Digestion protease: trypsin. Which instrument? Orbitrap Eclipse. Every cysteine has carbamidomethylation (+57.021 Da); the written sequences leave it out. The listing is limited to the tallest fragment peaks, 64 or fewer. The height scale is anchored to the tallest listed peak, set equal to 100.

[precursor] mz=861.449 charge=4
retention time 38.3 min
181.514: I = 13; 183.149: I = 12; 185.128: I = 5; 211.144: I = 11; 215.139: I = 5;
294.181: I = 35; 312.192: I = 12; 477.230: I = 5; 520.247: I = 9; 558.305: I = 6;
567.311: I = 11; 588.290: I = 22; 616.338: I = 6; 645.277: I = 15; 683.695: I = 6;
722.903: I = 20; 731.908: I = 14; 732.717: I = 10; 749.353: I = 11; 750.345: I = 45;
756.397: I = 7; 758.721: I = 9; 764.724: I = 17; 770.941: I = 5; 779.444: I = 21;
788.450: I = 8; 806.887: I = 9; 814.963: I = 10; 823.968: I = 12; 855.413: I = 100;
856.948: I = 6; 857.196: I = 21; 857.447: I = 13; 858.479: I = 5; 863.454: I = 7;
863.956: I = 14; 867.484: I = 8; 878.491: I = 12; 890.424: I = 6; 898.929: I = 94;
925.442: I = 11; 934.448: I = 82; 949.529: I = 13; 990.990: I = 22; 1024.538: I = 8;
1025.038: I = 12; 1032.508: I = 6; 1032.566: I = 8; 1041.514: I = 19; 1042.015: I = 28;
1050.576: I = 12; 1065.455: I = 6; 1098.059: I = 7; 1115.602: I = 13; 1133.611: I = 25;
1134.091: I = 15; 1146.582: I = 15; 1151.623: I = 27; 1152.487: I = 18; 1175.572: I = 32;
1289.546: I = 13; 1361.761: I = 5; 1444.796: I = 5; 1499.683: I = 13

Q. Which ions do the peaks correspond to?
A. 520.247 y(6), 749.353 y(9) +ASA, 1065.455 y(12) +NSD, 1152.487 y(13) +S, 1289.546 y(14) +H, 645.277 y(14)²⁺, 1499.683 y(16) +PI, 750.345 y(16)²⁺, 806.887 y(17)²⁺ +L, 855.413 y(18)²⁺ +P, 898.929 y(19)²⁺ +S, 934.448 y(20)²⁺ +A, 990.990 y(21)²⁺ +L, 1041.514 y(22)²⁺ +T, 1098.059 y(23)²⁺ +L, 1146.582 y(24)²⁺ +P, 764.724 y(24)³⁺, 185.128 b(2) +LA, 878.491 b(9), 949.529 b(10) +A, 1050.576 b(11) +T, 1151.623 b(12) +T, 1361.761 b(14) +PL, 731.908 b(15)²⁺ +T, 788.450 b(16)²⁺ +L, 823.968 b(17)²⁺ +A, 867.484 b(18)²⁺ +S, 890.424 y(19)-NH3²⁺, 925.442 y(20)-H2O²⁺, 1032.508 y(22)-H2O²⁺, 1032.566 b(11)-H2O, 1133.611 b(12)-H2O, 567.311 b(12)-H2O²⁺, 1444.796 b(15)-H2O, 722.903 b(15)-H2O²⁺, 779.444 b(16)-H2O²⁺, 814.963 b(17)-H2O²⁺, 858.479 b(18)-H2O²⁺, 856.948 parent-H2O⁴⁺, 857.196 parent-NH3⁴⁺, 183.149 int. PL-CO, 211.144 int. PL, 215.139 int. LT, 294.181 int. TPL-H2O, 312.192 int. TPL, 857.447 parent-NH3⁴⁺ M+1, 1042.015 y(22)²⁺ M+1

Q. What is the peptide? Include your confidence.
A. LALMGAHALATTPLTLASPLPIHSNSDASAGGSGSR (prob. 99%)

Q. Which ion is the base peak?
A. It is y(18)²⁺ at m/z 855.413: the last 18 residues (PLPIHSNSDASAGGSGSR), charge 2+.

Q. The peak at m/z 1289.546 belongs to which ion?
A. You are looking at y(14) at m/z 1289.546, which corresponds to the last 14 residues (HSNSDASAGGSGSR), charge 1+.

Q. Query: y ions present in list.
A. y6, y9, y12, y13, y14, y16, y17, y18, y19, y20, y21, y22, y23 and y24.

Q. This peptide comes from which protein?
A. AAA+ ATPase domain-containing protein (CHLRE_06g297850v5, A0A2K3DQQ4), residues 5929 to 5964.